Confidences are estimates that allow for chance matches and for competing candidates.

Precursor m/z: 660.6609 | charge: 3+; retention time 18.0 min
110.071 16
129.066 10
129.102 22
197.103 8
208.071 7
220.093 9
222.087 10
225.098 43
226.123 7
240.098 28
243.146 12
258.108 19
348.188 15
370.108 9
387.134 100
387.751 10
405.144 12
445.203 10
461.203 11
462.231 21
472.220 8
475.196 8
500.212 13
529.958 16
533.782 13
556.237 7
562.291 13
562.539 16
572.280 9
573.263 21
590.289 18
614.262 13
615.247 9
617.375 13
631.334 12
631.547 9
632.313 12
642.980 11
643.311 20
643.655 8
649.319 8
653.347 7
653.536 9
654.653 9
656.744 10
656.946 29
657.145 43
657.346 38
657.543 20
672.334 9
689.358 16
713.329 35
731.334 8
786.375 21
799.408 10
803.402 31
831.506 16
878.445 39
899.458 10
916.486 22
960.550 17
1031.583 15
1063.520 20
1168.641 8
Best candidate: SHGTHEYHAETIKNVRT, 90%
Modified residues: none
Molecular formula: C84H130N28O28
Theoretical neutral mass: 1978.9609 Da
Precursor mass error: -0.0 ppm
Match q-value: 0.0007
Species: Homo sapiens
Measured neutral mass: 1978.961 Da
Peak assignments: 617.375 = y5, 831.506 = y7, 960.550 = y8, 1031.583 = y9, 1168.641 = y10, 799.408 = y13^2, 878.445 = y15^2, 225.098 = b2, 475.196 = b8^2, 657.346 = y11-H2O^2, 197.103 = a2, 654.653 = precursor-H2O^3, 110.071 = immonium H
Probably mixed in: EQM(ox)LNVQNKNS [z=2] - 220.093 = y2, 258.108 = b2, 348.188 = y3, 405.144 = b3, 462.231 = y4, 590.289 = y5, 689.358 = y6, 803.402 = y7, 916.486 = y8, 1063.520 = y9

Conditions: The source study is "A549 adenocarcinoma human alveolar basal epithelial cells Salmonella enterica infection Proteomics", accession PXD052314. The study's record names Escherichia coli and Homo sapiens. Enzyme: none (no digestion step). Spectra were acquired by HCD fragmentation; the instrument was Orbitrap Exploris 480.